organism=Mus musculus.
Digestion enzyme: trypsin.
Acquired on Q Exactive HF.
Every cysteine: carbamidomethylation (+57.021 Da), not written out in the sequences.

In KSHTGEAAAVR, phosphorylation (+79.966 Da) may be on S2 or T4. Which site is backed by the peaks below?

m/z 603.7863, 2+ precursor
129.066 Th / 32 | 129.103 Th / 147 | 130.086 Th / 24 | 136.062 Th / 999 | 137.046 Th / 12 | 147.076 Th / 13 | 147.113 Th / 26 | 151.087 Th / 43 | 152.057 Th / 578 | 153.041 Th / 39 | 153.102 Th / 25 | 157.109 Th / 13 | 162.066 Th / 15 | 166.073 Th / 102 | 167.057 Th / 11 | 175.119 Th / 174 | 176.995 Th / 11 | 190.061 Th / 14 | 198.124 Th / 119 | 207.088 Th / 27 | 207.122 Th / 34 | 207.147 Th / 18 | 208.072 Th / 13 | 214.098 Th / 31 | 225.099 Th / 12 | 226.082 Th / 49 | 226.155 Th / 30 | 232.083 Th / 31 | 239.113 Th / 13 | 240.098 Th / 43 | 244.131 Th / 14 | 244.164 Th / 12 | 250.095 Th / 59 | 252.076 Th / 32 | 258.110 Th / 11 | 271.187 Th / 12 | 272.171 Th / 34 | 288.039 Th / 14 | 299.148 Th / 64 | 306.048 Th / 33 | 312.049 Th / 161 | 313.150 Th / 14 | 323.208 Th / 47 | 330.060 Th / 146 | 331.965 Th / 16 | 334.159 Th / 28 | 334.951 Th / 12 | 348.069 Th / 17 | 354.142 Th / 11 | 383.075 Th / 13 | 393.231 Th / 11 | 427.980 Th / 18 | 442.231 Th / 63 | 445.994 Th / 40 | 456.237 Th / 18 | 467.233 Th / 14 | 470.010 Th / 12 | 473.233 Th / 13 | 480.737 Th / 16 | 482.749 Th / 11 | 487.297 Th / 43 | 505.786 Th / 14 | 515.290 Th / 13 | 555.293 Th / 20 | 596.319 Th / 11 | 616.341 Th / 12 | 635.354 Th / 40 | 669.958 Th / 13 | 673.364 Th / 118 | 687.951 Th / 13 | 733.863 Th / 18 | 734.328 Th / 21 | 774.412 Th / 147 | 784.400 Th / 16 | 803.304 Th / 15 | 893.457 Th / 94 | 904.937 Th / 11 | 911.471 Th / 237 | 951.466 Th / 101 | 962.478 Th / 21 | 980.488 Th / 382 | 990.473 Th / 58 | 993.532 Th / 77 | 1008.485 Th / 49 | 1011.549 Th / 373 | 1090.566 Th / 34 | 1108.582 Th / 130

S2 is the modified position, so the peptide reads KS(+79.97)HTGEAAAVR. The evidence from y9(2+) at 456.237, y8 at 774.412 and y9 at 911.471 fits S2 and not T4.

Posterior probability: 99%
Fragment assignments: 175.119 = y1 | 487.297 = y5 | 616.341 = y6 | 673.364 = y7 | 774.412 = y8 | 911.471 = y9 | 456.237 = y9(2+) | 157.109 = y1-H2O | 893.457 = y9-H2O | 980.488 = y10-H3PO4 | 198.124 = b2-H3PO4 | 240.098 = GEA-H2O internal | 258.110 = GEA internal